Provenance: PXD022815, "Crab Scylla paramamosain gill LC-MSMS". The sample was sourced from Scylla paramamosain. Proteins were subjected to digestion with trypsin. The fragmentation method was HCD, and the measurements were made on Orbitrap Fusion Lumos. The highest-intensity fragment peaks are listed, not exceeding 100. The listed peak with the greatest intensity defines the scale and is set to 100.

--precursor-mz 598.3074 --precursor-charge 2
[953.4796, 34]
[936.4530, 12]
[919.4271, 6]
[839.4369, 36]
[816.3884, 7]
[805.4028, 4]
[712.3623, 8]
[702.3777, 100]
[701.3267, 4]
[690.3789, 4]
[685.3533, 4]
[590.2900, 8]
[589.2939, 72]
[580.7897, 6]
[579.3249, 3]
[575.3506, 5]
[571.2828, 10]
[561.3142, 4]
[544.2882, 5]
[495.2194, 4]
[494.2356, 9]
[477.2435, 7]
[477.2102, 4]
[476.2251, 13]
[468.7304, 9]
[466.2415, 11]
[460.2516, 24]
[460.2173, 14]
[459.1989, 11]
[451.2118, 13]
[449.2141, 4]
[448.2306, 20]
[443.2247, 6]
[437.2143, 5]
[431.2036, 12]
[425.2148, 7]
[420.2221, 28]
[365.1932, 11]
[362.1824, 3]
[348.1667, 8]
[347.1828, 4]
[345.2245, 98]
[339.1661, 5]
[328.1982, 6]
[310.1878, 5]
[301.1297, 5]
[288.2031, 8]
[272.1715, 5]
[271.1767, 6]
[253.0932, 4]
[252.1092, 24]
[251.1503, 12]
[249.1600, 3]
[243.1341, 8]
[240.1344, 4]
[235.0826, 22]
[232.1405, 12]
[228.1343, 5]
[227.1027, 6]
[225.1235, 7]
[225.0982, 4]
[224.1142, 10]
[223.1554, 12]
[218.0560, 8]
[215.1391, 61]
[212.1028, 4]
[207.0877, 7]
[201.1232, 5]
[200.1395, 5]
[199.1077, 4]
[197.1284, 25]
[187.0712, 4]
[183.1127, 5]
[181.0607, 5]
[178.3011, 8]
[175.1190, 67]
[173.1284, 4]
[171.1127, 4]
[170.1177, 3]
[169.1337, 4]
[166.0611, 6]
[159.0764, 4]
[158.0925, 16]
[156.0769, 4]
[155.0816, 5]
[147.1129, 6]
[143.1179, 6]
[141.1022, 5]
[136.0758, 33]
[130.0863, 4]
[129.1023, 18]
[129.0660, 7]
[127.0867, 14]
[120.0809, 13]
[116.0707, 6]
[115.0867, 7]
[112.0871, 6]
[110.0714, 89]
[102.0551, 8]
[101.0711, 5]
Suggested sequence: EINHLEDGLR (prob. 99%)
Formula: C50H82N16O18
Calculated mass: 1194.5993 Da
Precursor error: +0.8 ppm
Intensity explained: 66%
Protein's organism: Scylla paramamosain
Neutral mass: 1194.600 Da
Explained peaks: a1 at 102.06 | imm. H at 110.07 | imm. R-NH3 at 112.09 | GL-CO internal at 143.12 | y1-NH3 at 158.09 | GL internal at 171.11 | y1 at 175.12 | IN-CO internal at 200.14 | a2 at 215.14 | HL-CO internal at 223.16 | NH-CO internal at 224.11 | b2-H2O at 225.12 | IN internal at 228.13 | b2 at 243.13 | HL internal at 251.15 | NH internal at 252.11 | y2-NH3 at 271.18 | y2 at 288.20 | y3-NH3 at 328.20 | b3-H2O at 339.17 | y3 at 345.22 | INH internal at 365.19 | y7²⁺ at 420.22 | y4-NH3 at 443.22 | y4 at 460.25 | a4 at 466.24 | y8-NH3²⁺ at 468.73 | b4-H2O at 476.23 | b4-NH3 at 477.21 | y8²⁺ at 477.24 | b4 at 494.24 | HLED internal at 495.22 | y5-H2O at 571.28 | y5 at 589.29 | b5-NH3 at 590.29 | y6-NH3 at 685.35 | y6 at 702.38 | y7 at 839.44 | y8-NH3 at 936.45 | y8 at 953.48